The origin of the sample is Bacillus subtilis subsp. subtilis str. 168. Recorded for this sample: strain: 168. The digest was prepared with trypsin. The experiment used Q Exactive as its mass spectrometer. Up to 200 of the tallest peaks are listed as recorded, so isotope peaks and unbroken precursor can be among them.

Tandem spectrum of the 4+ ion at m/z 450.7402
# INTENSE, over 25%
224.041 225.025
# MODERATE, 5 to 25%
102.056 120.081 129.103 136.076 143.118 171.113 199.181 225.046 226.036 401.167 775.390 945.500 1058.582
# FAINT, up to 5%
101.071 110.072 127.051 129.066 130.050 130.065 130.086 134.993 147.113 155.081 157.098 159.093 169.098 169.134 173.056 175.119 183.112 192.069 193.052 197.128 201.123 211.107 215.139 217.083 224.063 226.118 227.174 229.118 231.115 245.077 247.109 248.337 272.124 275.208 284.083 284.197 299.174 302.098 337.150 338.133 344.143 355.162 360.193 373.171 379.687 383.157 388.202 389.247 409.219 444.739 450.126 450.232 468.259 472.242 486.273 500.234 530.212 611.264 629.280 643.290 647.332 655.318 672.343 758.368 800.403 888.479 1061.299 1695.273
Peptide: VGDEVEIIGLQEENKK [very high]
Modifications: none; Formula: C77H130N20O29; Calculated monoisotopic mass: 1798.9313 Da; Mass error: +0.2 ppm; Intensity explained: 27%; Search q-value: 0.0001; Measured neutral mass: 1798.932 Da; Order not fixed by the main ion series: V1-G2
Annotated peaks: y1 at 147.113 | y2 at 275.208 | y3 at 389.247 | y5 at 647.332 | y6 at 775.390 | y6++ at 388.202 | y7 at 888.479 | y7++ at 444.739 | y8 at 945.500 | y9 at 1058.582 | b2 at 157.098 | b3 at 272.124 | b4 at 401.167 | b5 at 500.234 | b6 at 629.280 | y1-NH3 at 130.086 | y6-NH3 at 758.368 | y6-NH3++ at 379.687 | b4-H2O at 383.157 | b6-H2O at 611.264 | a2 at 129.103 | a4 at 373.171 | a5 at 472.242 | internal-IIG at 284.197 | internal-GLQ at 299.174 | internal-GDE at 302.098 | internal-DEV at 344.143 | immonium Q at 101.071 | immonium E at 102.056